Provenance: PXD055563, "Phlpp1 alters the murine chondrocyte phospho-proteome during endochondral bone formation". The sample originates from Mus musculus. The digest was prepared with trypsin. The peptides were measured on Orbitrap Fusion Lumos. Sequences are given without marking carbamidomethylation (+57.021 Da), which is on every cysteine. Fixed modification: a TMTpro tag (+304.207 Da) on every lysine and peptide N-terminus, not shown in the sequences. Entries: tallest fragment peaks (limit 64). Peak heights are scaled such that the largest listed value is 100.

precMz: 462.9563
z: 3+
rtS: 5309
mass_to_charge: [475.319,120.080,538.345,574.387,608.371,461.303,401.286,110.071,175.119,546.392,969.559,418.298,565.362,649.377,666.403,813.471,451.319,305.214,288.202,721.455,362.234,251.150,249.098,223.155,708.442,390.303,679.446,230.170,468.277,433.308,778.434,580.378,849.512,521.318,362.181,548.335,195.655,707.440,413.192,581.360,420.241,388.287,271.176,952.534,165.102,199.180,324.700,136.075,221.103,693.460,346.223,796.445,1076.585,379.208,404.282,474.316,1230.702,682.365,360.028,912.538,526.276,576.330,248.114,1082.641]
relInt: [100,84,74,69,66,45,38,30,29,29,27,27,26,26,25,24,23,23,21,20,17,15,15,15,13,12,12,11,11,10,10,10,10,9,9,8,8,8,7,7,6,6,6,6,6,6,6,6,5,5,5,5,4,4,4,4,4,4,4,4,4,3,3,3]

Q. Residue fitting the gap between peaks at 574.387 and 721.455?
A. The interval measures 147.068 and matches phenylalanine (F), residue mass 147.068.

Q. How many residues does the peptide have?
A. It contains 9 residues.

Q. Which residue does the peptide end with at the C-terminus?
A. R, arginine.

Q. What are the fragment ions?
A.
m/z 175.119: y1+
m/z 288.202: y2+
m/z 401.286: y3+
m/z 538.345: y4+
m/z 666.403: y5+
m/z 813.471: y6+
m/z 912.538: y7+
m/z 969.559: y8+
m/z 418.298: b1+
m/z 475.319: b2+
m/z 574.387: b3+
m/z 721.455: b4+
m/z 849.512: b5+
m/z 271.176: y2-NH3+
m/z 521.318: y4-NH3+
m/z 649.377: y5-NH3+
m/z 796.445: y6-NH3+
m/z 952.534: y8-NH3+
m/z 390.303: a1+
m/z 546.392: a3+
m/z 693.460: a4+
m/z 223.155: int. HI-CO
m/z 251.150: int. HI
m/z 379.208: int. QHI
m/z 413.192: int. FQH
m/z 526.276: int. FQHI
m/z 110.071: imm(H)
m/z 120.080: imm(F)
m/z 305.214: intact tag

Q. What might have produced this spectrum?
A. IGVFQHIIR
How sure: high

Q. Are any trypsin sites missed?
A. No site was missed.

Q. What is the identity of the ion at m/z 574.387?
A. The annotation at m/z 574.387 is b3+, which stands for the first 3 residues (IGV), charge 1+.

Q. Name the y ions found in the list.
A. y1, y2, y3, y4, y5, y6, y7 and y8.